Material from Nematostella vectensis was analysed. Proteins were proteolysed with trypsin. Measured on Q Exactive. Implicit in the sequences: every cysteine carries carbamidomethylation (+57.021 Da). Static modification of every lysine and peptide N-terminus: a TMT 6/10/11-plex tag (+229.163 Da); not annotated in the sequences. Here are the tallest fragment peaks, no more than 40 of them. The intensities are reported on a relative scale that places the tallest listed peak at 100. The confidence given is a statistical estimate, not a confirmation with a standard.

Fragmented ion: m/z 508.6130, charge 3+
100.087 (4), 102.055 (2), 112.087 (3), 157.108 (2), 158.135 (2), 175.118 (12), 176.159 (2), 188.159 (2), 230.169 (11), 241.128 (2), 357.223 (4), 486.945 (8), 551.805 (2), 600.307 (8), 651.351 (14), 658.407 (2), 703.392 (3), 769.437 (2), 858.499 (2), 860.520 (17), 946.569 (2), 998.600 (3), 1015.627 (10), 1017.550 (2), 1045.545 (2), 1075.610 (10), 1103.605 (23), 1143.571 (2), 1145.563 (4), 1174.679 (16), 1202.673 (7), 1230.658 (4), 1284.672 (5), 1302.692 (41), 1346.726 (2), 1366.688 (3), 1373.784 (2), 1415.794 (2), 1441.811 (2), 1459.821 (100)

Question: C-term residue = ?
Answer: Arginine, symbol R.

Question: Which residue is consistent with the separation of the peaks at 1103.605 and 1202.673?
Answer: Spacing 99.068 -> valine (V), residue mass 99.068.

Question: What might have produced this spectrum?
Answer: {"GKTDNEVM(+15.99)R": "fairly high"}

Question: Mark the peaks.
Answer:
102.055: E immonium
112.087: R-17 immonium
157.108: y(1)-18
175.118: y(1)
230.169: tag ion
357.223: y(3)-64
600.307: y(5)-64
860.520: b(4)
1075.610: a(6)
1103.605: b(6)
1174.679: a(7)
1202.673: b(7)

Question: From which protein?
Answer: Glutamate dehydrogenase (NEMVEDRAFT_v1g169502, A7SE06), residues 138 to 146.

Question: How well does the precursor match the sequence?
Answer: The theoretical m/z is 508.6133, which gives an error of -0.5 ppm.

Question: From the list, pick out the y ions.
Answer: y1.

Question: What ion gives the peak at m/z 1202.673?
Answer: The peak at m/z 1202.673 is assigned to b(7), which represents the first 7 residues (GKTDNEV), charge 1+.